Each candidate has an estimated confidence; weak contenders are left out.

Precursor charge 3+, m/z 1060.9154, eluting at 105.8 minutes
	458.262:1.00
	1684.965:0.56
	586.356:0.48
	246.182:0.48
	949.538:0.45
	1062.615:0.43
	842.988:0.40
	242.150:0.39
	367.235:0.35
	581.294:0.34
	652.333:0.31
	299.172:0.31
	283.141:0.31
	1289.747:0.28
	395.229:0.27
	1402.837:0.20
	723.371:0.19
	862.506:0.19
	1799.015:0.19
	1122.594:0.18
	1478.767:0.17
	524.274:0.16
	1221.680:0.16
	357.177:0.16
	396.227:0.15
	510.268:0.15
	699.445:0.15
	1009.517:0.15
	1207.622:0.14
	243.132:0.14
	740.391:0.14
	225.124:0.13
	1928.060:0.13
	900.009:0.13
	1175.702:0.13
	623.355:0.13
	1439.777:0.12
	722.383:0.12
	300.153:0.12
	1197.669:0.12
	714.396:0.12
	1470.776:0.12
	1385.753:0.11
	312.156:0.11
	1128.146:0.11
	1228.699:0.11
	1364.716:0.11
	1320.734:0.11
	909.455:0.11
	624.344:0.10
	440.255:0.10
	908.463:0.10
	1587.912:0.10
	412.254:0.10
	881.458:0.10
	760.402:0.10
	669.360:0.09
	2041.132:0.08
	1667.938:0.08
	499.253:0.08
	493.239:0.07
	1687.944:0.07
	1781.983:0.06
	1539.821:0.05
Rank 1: QLGLEGAAWTLLENPGQLNLLSYIKPDVK (confidence 99%)
Calculated monoisotopic mass: 3179.7231 Da; Error: +0.4 ppm; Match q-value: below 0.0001; Protein: S1 RNA-binding domain-containing protein 1 (Srbd1, Q497V5); Organism: Mus musculus; Stretches of unproven order: Q1-L2, G6-A7, T10-L11, G16-Q17, P26-D27, V28-K29
Explained peaks:
| m/z | ion |
|---|---|
| 246.182 | y2 |
| 458.262 | y4 |
| 586.356 | y5 |
| 699.445 | y6 |
| 862.506 | y7 |
| 949.538 | y8 |
| 1062.615 | y9 |
| 1175.702 | y10 |
| 1289.747 | y11 |
| 1402.837 | y12 |
| 1587.912 | y14 |
| 1684.965 | y15 |
| 842.988 | y15++ |
| 1799.015 | y16 |
| 900.009 | y16++ |
| 1928.060 | y17 |
| 2041.132 | y18 |
| 1128.146 | y20++ |
| 1320.734 | y24++ |
| 242.150 | b2 |
| 299.172 | b3 |
| 412.254 | b4 |
| 669.360 | b7 |
| 740.391 | b8 |
| 440.255 | y4-H2O |
| 1667.938 | y15-NH3 |
| 1781.983 | y16-NH3 |
| 225.124 | b2-NH3 |
| 395.229 | b4-NH3 |
| 524.274 | b5-NH3 |
| 581.294 | b6-NH3 |
| 652.333 | b7-NH3 |
| 722.383 | b8-H2O |
| 723.371 | b8-NH3 |
| 908.463 | b9-H2O |
| 909.455 | b9-NH3 |
| 1009.517 | b10-H2O |
| 1122.594 | b11-H2O |
| 1364.716 | b13-H2O |
| 1478.767 | b14-H2O |
| 243.132 | LE internal |
| 283.141 | PGQ internal |
| 312.156 | PDV internal |
| 357.177 | LEN internal |
| 396.227 | PGQL internal |
| 510.268 | PGQLN internal |
| 623.355 | PGQLNL internal |

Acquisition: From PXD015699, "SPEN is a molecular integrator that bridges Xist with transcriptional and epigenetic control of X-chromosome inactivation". Species sampled: Mus musculus. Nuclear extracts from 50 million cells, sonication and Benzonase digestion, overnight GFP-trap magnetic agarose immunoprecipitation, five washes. Sample conditions: material: nuclear extract; extract: GFP-trap immunoprecipitate. The sample was digested using trypsin. Fragment spectra were generated by HCD and measured on Q Exactive HF-X.